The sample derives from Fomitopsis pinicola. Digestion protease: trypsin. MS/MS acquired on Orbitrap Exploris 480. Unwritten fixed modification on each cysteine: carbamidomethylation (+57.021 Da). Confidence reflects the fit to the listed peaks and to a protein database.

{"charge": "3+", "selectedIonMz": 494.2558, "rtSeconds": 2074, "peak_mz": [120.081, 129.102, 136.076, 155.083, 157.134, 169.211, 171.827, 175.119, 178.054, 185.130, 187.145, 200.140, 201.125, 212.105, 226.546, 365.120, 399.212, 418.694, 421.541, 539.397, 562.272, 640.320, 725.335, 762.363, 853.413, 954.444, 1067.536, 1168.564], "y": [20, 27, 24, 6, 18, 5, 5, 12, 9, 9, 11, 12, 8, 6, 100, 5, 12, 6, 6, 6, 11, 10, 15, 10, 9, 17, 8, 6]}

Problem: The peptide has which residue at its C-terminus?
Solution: Residue: arginine (R).

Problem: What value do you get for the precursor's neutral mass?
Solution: Neutral mass = 3 × (m/z − 1.00728) = 1479.746 Da.

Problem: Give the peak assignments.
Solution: 175.119 = y1 | 399.212 = y3 | 562.272 = y4 | 725.335 = y5 | 954.444 = y7 | 1067.536 = y8 | 1168.564 = y9 | 185.130 = b2 | 418.694 = y6-17^2 | 157.134 = a2 | 136.076 = Imm-Y

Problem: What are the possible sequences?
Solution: LAQTLTQYYHSR
Posterior probability: 0.99

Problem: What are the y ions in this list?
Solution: y1, y3, y4, y5, y7, y8 and y9.

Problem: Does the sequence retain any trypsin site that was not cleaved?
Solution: It has none.